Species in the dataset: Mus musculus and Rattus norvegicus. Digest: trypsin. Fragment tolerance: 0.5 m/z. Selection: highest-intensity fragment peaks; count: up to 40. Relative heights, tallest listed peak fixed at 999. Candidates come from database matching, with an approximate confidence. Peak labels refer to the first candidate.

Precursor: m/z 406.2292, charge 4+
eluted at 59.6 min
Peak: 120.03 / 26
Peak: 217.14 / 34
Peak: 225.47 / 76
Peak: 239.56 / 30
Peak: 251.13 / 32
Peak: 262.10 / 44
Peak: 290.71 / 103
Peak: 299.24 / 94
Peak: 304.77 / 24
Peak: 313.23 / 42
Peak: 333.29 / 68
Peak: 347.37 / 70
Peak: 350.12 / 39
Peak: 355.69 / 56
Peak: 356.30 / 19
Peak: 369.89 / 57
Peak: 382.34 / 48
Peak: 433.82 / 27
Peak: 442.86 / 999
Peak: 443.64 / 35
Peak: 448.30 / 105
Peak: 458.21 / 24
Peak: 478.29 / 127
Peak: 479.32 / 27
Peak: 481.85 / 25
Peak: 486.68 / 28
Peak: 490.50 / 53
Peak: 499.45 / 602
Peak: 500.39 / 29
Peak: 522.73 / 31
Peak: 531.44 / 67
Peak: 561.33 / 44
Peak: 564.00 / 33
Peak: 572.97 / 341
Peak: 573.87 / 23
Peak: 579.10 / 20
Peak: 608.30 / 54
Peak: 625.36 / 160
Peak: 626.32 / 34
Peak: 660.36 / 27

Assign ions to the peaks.
262.10 -> y2, 448.30 -> y3, 561.33 -> y4, 660.36 -> y5, 442.86 -> y7++, 499.45 -> y8++, 572.97 -> y9++, 251.13 -> b2, 478.29 -> b4, 625.36 -> b5, 313.23 -> b5++, 369.89 -> b6++, 481.85 -> b8++, 531.44 -> b9++, 608.30 -> b5-NH3, 120.03 -> imm F, 479.32 -> b4 M+1, 626.32 -> b5 M+1

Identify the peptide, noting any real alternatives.
LHVQFLSHVLWSR (0.99)

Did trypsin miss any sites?
Zero.

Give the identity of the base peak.
That peak, m/z 442.86, is y7++: the last 7 residues (SHVLWSR), charge 2+.

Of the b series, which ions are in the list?
b2, b4, b5, b6, b8 and b9.